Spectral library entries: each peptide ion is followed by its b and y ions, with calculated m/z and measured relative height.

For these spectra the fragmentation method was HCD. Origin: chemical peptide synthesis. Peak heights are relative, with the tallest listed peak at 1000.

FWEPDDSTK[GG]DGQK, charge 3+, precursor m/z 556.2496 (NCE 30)
MZ=1204.544|INT=120 [y10]  MZ=1107.491|INT=100 [y9]  MZ=992.464|INT=90 [y8]  MZ=877.437|INT=150 [y7]  MZ=790.405|INT=170 [y6]  MZ=760.337|INT=60 [y12++]  MZ=689.358|INT=240 [y5]  MZ=667.297|INT=100 [y11++]  MZ=602.776|INT=1000 [y10++]  MZ=554.249|INT=40 [y9++]
MZ=496.736|INT=30 [y8++]  MZ=463.198|INT=120 [b3]  MZ=447.220|INT=260 [y4]  MZ=439.222|INT=60 [y7++]  MZ=395.706|INT=60 [y6++]  MZ=345.182|INT=20 [y5++]  MZ=334.155|INT=500 [b2]  MZ=332.193|INT=260 [y3]  MZ=275.171|INT=20 [y2]  MZ=147.113|INT=230 [y1]

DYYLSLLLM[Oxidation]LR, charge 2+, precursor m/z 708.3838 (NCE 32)
MZ=1137.670|INT=165 [y9]  MZ=974.607|INT=454 [y8]  MZ=868.445|INT=124 [b7]  MZ=861.523|INT=1000 [y7]  MZ=774.491|INT=340 [y6]  MZ=661.407|INT=443 [y5]  MZ=642.277|INT=41 [b5]  MZ=555.245|INT=41 [b4]  MZ=548.323|INT=443 [y4]  MZ=442.161|INT=412 [b3]
MZ=435.238|INT=247 [y3]  MZ=288.203|INT=186 [y2]  MZ=279.098|INT=1000 [b2]  MZ=175.119|INT=371 [y1]

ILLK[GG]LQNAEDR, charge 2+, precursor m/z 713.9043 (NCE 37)
MZ=1313.717|INT=50 [y10]  MZ=1200.633|INT=380 [y9]  MZ=1087.549|INT=480 [y8]  MZ=845.411|INT=1000 [y7]  MZ=732.327|INT=460 [y6]  MZ=604.269|INT=270 [y5]  MZ=600.820|INT=40 [y9++]  MZ=582.397|INT=50 [b4]  MZ=544.278|INT=50 [y8++]  MZ=490.226|INT=110 [y4]
MZ=419.188|INT=60 [y3]  MZ=340.259|INT=20 [b3]  MZ=290.146|INT=170 [y2]  MZ=227.175|INT=390 [b2]  MZ=175.119|INT=300 [y1]

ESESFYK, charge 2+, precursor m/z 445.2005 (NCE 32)
MZ=760.351|INT=150 [y6]  MZ=673.319|INT=240 [y5]  MZ=544.277|INT=750 [y4]  MZ=457.245|INT=330 [y3]  MZ=310.176|INT=1000 [y2]  MZ=217.082|INT=160 [b2]  MZ=147.113|INT=610 [y1]

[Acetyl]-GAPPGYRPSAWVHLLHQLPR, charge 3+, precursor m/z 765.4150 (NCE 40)
MZ=1553.870|INT=40 [y13]  MZ=1281.637|INT=480 [b12]  MZ=1182.569|INT=270 [b11]  MZ=1062.584|INT=120 [y18++]  MZ=1014.058|INT=380 [y17++]  MZ=1013.600|INT=440 [y8]  MZ=996.490|INT=300 [b10]  MZ=965.532|INT=40 [y16++]  MZ=876.541|INT=630 [y7]  MZ=766.394|INT=60 [b14++]
MZ=763.457|INT=1000 [y6]  MZ=741.368|INT=110 [b7]  MZ=709.852|INT=100 [b13++]  MZ=650.373|INT=860 [y5]  MZ=513.314|INT=320 [y4]  MZ=507.304|INT=90 [y8++]  MZ=438.774|INT=30 [y7++]  MZ=385.256|INT=150 [y3]  MZ=382.232|INT=30 [y6++]  MZ=325.690|INT=150 [y5++]
MZ=272.172|INT=350 [y2]  MZ=268.129|INT=110 [b3]  MZ=175.119|INT=410 [y1]  MZ=171.076|INT=40 [b2]

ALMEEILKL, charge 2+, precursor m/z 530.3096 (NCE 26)
MZ=988.575|INT=40 [y8]  MZ=928.517|INT=30 [b8]  MZ=875.491|INT=1000 [y7]  MZ=800.422|INT=120 [b7]  MZ=744.450|INT=360 [y6]  MZ=687.338|INT=160 [b6]  MZ=615.408|INT=160 [y5]  MZ=574.254|INT=70 [b5]  MZ=494.791|INT=80 [y8++]  MZ=486.365|INT=50 [y4]
MZ=464.762|INT=30 [b8++]  MZ=445.212|INT=40 [b4]  MZ=438.249|INT=280 [y7++]  MZ=373.281|INT=80 [y3]  MZ=316.169|INT=50 [b3]  MZ=260.197|INT=220 [y2]  MZ=185.128|INT=400 [b2]  MZ=132.102|INT=200 [y1]

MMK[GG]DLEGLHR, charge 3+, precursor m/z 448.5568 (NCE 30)
MZ=1081.575|INT=10 [y8]  MZ=919.401|INT=20 [b7]  MZ=862.380|INT=10 [b6]  MZ=839.437|INT=340 [y7]  MZ=733.337|INT=70 [b5]  MZ=724.410|INT=200 [y6]  MZ=620.253|INT=60 [b4]  MZ=611.326|INT=450 [y5]  MZ=606.811|INT=300 [y9++]  MZ=541.291|INT=330 [y8++]
MZ=505.226|INT=50 [b3]  MZ=482.283|INT=1000 [y4]  MZ=425.262|INT=130 [y3]  MZ=420.222|INT=80 [y7++]  MZ=362.709|INT=60 [y6++]  MZ=312.178|INT=370 [y2]  MZ=310.630|INT=20 [b4++]  MZ=306.167|INT=30 [y5++]  MZ=263.088|INT=80 [b2]  MZ=241.645|INT=180 [y4++]
MZ=213.135|INT=30 [y3++]  MZ=175.119|INT=290 [y1]  MZ=156.593|INT=90 [y2++]

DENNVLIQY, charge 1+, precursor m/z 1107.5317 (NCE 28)
MZ=926.458|INT=60 [b8]  MZ=798.399|INT=250 [b7]  MZ=685.315|INT=620 [b6]  MZ=635.376|INT=20 [y5]  MZ=572.231|INT=1000 [b5]  MZ=536.308|INT=50 [y4]  MZ=473.163|INT=420 [b4]  MZ=423.224|INT=40 [y3]  MZ=359.120|INT=70 [b3]  MZ=310.140|INT=160 [y2]
MZ=245.077|INT=50 [b2]

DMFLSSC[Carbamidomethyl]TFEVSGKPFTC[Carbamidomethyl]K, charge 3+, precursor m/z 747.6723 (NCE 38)
MZ=1400.688|INT=60 [y12]  MZ=1299.640|INT=90 [y11]  MZ=1152.572|INT=160 [y10]  MZ=1023.529|INT=280 [y9]  MZ=924.461|INT=470 [y8]  MZ=867.895|INT=10 [y15++]  MZ=837.429|INT=200 [y7]  MZ=780.863|INT=20 [y13++]  MZ=780.407|INT=90 [y6]  MZ=700.848|INT=20 [y12++]
MZ=652.312|INT=1000 [y5]  MZ=650.324|INT=20 [y11++]  MZ=555.260|INT=90 [y4]  MZ=507.227|INT=20 [b4]  MZ=408.191|INT=240 [y3]  MZ=394.143|INT=230 [b3]  MZ=307.143|INT=240 [y2]  MZ=247.075|INT=810 [b2]  MZ=147.113|INT=90 [y1]

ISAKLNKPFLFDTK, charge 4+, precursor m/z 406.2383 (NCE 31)
MZ=1222.683|INT=20 [y10]  MZ=1109.599|INT=20 [y9]  MZ=999.599|INT=20 [b9]  MZ=995.556|INT=20 [y8]  MZ=867.461|INT=320 [y7]  MZ=770.408|INT=140 [y6]  MZ=755.477|INT=10 [b7]  MZ=711.411|INT=10 [y12++]  MZ=675.893|INT=70 [y11++]  MZ=623.340|INT=180 [y5]
MZ=611.845|INT=70 [y10++]  MZ=555.303|INT=30 [y9++]  MZ=510.256|INT=230 [y4]  MZ=503.621|INT=100 [y13+++]  MZ=500.303|INT=10 [b9++]  MZ=498.282|INT=40 [y8++]  MZ=474.610|INT=20 [y12+++]  MZ=450.931|INT=50 [y11+++]  MZ=434.234|INT=90 [y7++]  MZ=400.255|INT=210 [b4]
MZ=363.187|INT=120 [y3]  MZ=248.160|INT=1000 [y2]  MZ=201.123|INT=30 [b2]  MZ=147.113|INT=230 [y1]

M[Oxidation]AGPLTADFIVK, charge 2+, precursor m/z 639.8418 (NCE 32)
MZ=1131.641|INT=80 [y11]  MZ=1060.604|INT=370 [y10]  MZ=1033.502|INT=10 [b10]  MZ=1003.582|INT=370 [y9]  MZ=920.418|INT=20 [b9]  MZ=906.529|INT=100 [y8]  MZ=793.445|INT=420 [y7]  MZ=773.350|INT=30 [b8]  MZ=692.398|INT=220 [y6]  MZ=621.361|INT=90 [y5]
MZ=587.286|INT=10 [b6]  MZ=530.805|INT=30 [y10++]  MZ=506.334|INT=170 [y4]  MZ=502.295|INT=120 [y9++]  MZ=486.238|INT=40 [b5]  MZ=359.265|INT=60 [y3]  MZ=276.101|INT=250 [b3]  MZ=246.181|INT=180 [y2]  MZ=219.080|INT=1000 [b2]  MZ=147.113|INT=160 [y1]

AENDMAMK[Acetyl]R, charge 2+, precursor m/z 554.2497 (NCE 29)
MZ=907.412|INT=750 [y7]  MZ=793.370|INT=380 [y6]  MZ=678.343|INT=630 [y5]  MZ=547.302|INT=1000 [y4]  MZ=476.265|INT=570 [y3]  MZ=430.157|INT=140 [b4]  MZ=345.224|INT=230 [y2]  MZ=315.130|INT=70 [b3]  MZ=201.087|INT=440 [b2]  MZ=175.119|INT=180 [y1]

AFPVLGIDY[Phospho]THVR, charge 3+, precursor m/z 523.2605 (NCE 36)
MZ=1252.609|INT=30 [y10]  MZ=1153.540|INT=330 [y9]  MZ=1040.456|INT=760 [y8]  MZ=983.435|INT=190 [y7]  MZ=870.351|INT=1000 [y6]  MZ=755.324|INT=360 [y5]  MZ=675.334|INT=30 [y11++]  MZ=577.274|INT=320 [y9++]  MZ=520.732|INT=370 [y8++]  MZ=512.294|INT=210 [y4]
MZ=492.221|INT=160 [y7++]  MZ=435.679|INT=230 [y6++]  MZ=411.246|INT=210 [y3]  MZ=378.165|INT=80 [y5++]  MZ=274.187|INT=160 [y2]  MZ=219.113|INT=150 [b2]  MZ=206.127|INT=30 [y3++]  MZ=175.119|INT=280 [y1]